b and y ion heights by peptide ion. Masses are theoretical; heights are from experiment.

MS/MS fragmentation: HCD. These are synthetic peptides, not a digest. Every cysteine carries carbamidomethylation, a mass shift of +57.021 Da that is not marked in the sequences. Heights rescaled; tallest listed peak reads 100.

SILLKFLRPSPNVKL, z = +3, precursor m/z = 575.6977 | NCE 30
132.102 9 y1
201.123 59 b2
260.197 32 y2
314.207 51 b3
359.265 3 y3
427.292 9 b4
455.777 2 y8(2+)
486.324 12 b8(2+)
512.319 4 y9(2+)
570.361 15 y5
578.366 5 b10(2+)
585.853 25 y10(2+)
649.901 62 y11(2+)
683.914 69 b12(2+)
706.443 66 y12(2+)
733.448 64 b13(2+)
762.985 100 y13(2+)
797.496 11 b14(2+)
971.640 3 b8
1023.631 3 y9
1170.699 4 y10

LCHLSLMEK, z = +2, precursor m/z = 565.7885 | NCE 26
147.113 20 y1
274.122 38 b2
276.155 10 y2
407.196 10 y3
411.181 28 b3
429.231 100 y7(2+)
509.246 67 y8(2+)
520.280 14 y4
524.265 13 b4
607.312 36 y5
611.297 7 b5
720.396 38 y6
724.381 9 b6
855.422 10 b7
857.455 100 y7
984.464 15 b8
1017.486 8 y8

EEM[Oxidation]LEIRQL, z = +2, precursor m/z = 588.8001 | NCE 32
132.102 3 y1
259.092 10 b2
260.160 3 y2
406.128 13 b3
416.262 62 y3
459.758 3 y7(2+)
519.212 1 b4
529.346 93 y4
658.388 100 y5
771.472 73 y6
917.440 3 b7
918.508 18 y7

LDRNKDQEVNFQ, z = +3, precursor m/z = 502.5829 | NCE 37
147.076 100 y1
229.118 9 b2
294.145 23 y2
371.696 15 b6(2+)
385.219 11 b3
435.725 21 b7(2+)
499.262 19 b4
500.246 46 b8(2+)
549.781 21 b9(2+)
606.802 31 b10(2+)
627.357 14 b5
680.336 7 b11(2+)
742.384 31 b6
870.443 14 b7
999.485 16 b8
1098.554 4 b9
1212.597 4 b10

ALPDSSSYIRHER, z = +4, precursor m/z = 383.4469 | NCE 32
175.119 36 y1
185.128 16 b2
299.164 6 y4(2+)
304.162 5 y2
355.706 24 y5(2+)
437.238 24 y6(2+)
441.220 17 y3
449.553 5 y11(3+)
480.754 22 y7(2+)
524.270 19 y8(2+)
567.786 84 y9(2+)
571.272 3 b6
597.322 1 y4
625.300 100 y10(2+)

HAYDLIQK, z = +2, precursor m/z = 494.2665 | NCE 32
147.113 32 y1
209.103 83 b2
275.171 32 y2
357.184 2 b6(2+)
372.167 10 b3
388.255 10 y3
487.194 47 b4
501.340 15 y4
600.278 100 b5
616.366 6 y5
713.362 47 b6
779.430 30 y6
841.420 8 b7
850.467 27 y7

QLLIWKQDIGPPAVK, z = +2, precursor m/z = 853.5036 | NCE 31
147.113 12 y1
242.150 64 b2
246.181 13 y2
317.218 2 y3
355.234 100 b3
414.271 16 y4
468.318 23 b4
511.324 51 y5
526.809 7 y10(2+)
568.345 57 y6
619.848 19 y11(2+)
646.872 2 b11(2+)
654.397 6 b5
676.390 10 y12(2+)
681.429 40 y7
730.917 2 b13(2+)
732.932 22 y13(2+)
780.451 2 b14(2+)
782.492 2 b6
789.474 5 y14(2+)
796.456 20 y8
910.551 4 b7
924.515 39 y9
1025.578 8 b8
1052.610 54 y10
1138.662 5 b9
1195.683 5 b10
1238.689 84 y11
1351.773 29 y12
1464.857 15 y13

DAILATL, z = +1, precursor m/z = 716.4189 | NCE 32
187.071 14 b2
233.150 11 y2
300.155 100 b3
304.187 3 y3
413.239 20 b4
484.277 7 b5
585.324 3 b6

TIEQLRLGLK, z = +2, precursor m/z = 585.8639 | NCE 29
147.113 21 y1
215.139 33 b2
260.197 5 y2
317.218 5 y3
344.182 8 b3
414.277 5 y7(2+)
430.302 8 y4
472.240 3 b4
478.798 41 y8(2+)
535.340 18 y9(2+)
699.488 15 y6
741.425 5 b6
827.546 28 y7
854.509 3 b7
911.531 10 b8
956.589 100 y8
1024.615 21 b9

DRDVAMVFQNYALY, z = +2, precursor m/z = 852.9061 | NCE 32
182.081 29 y1
272.135 4 b2
295.165 45 y2
366.202 3 y3
387.162 7 b3
394.192 8 b7(2+)
467.726 11 b8(2+)
486.231 9 b4
529.266 5 y4
531.755 9 b9(2+)
557.268 19 b5
588.777 31 b10(2+)
670.309 57 b11(2+)
688.308 48 b6
787.377 100 b7
918.436 2 y7
934.445 35 b8
1062.504 29 b9
1148.544 3 y9
1176.547 38 b10
1339.610 12 b11
1410.647 28 b12
1523.731 2 b13

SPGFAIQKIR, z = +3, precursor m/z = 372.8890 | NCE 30
175.119 30 y1
185.092 18 b2
288.203 26 y2
329.224 19 y5(2+)
364.742 44 y6(2+)
416.298 67 y3
438.277 30 y7(2+)
460.219 9 b5
466.787 88 y8(2+)
515.314 24 y9(2+)
544.357 100 y4
657.441 49 y5
728.478 50 y6
932.568 14 y8

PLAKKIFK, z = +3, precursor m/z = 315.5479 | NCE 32
147.113 76 y1
211.144 36 b2
282.181 12 b3
294.181 100 y2
367.750 11 y6(2+)
407.265 41 y3
410.276 4 b4
424.292 16 y7(2+)
535.360 38 y4
538.371 4 b5
663.455 22 y5
734.492 26 y6

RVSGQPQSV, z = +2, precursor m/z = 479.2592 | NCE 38
118.086 10 y1
205.118 18 y2
256.177 3 b2
343.209 3 b3
400.230 18 b4
430.230 5 y4
528.289 100 b5
625.342 5 b6
753.400 14 b7
840.432 2 b8